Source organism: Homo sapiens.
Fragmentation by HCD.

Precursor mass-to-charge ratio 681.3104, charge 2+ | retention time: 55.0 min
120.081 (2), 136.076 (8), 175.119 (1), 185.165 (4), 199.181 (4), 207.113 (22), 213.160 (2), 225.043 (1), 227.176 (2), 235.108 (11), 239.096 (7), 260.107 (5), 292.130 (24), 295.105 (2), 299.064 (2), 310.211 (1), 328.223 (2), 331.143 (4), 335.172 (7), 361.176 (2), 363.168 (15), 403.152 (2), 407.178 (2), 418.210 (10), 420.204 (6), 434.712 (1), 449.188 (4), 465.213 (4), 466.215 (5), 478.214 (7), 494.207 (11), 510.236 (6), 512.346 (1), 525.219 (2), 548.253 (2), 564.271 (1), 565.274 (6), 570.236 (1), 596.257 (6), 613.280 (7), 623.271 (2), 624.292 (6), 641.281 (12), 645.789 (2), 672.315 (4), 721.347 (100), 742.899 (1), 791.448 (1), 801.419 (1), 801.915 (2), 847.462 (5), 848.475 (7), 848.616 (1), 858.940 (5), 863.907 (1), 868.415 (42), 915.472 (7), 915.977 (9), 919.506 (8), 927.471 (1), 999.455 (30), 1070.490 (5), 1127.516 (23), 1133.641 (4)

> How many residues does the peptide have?
13 amino acid residues.

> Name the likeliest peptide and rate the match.
  AYGAMFPGFGGMR	near certain, 99%

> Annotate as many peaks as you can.
- imm F, 120.081
- imm Y, 136.076
- y1, 175.119
- a2, 207.113
- b2, 235.108
- int. GAM, 260.107
- b3, 292.130
- a4, 335.172
- y7^2, 361.176
- b4, 363.168
- int. GAMF, 407.178
- y4, 420.204
- y8^2, 434.712
- a5, 466.215
- b5, 494.207
- a6, 613.280
- b6-H2O, 623.271
- y6, 624.292
- b6, 641.281
- y12^2, 645.789
- precursor-H2O^2, 672.315
- y7, 721.347
- y8, 868.415
- y10, 1070.490
- y11, 1127.516